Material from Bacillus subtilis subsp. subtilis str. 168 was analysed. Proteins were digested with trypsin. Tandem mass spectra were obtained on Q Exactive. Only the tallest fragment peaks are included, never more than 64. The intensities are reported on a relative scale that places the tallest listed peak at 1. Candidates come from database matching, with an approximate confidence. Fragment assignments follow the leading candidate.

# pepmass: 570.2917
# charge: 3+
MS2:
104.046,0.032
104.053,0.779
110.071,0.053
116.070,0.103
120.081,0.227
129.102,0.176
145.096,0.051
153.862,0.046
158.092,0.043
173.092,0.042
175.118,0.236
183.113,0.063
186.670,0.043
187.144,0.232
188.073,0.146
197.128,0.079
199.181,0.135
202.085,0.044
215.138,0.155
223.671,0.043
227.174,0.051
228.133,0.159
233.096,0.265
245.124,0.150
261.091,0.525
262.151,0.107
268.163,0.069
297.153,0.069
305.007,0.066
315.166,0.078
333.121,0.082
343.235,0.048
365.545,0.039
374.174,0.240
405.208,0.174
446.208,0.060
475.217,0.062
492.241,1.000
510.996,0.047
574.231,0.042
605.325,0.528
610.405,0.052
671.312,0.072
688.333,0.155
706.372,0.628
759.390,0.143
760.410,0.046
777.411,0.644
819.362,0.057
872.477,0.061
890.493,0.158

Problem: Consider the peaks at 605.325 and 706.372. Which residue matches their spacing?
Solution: The peaks are 101.047 apart, matching threonine (T) with residue mass 101.048.

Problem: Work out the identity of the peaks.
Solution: 175.118 y1 +R, 262.151 y2 +S, 405.208 y3 +E[+14.0157], 492.241 y4 +S, 605.325 y5 +L, 706.372 y6 +T, 777.411 y7 +A, 890.493 y8 +L, 261.091 b2 +ME, 374.174 b3 +I, 688.333 b6 +LNS, 158.092 y1-NH3, 245.124 y2-NH3, 475.217 y4-NH3, 872.477 y8-H2O, 671.312 b6-NH3, 233.096 a2, 145.096 internal AT-CO, 173.092 internal AT, 187.144 internal TL-CO, 197.128 internal TL-H2O, 199.181 internal IL-CO, 215.138 internal TL, 227.174 internal IL, 228.133 internal LN, 315.166 internal LNS, 333.121 internal NSM, 446.208 internal LNSM, 104.053 imm M

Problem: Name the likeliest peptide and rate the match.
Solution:
- MEILNSMLATLSE[+14.0157]SR (prob. 0.90)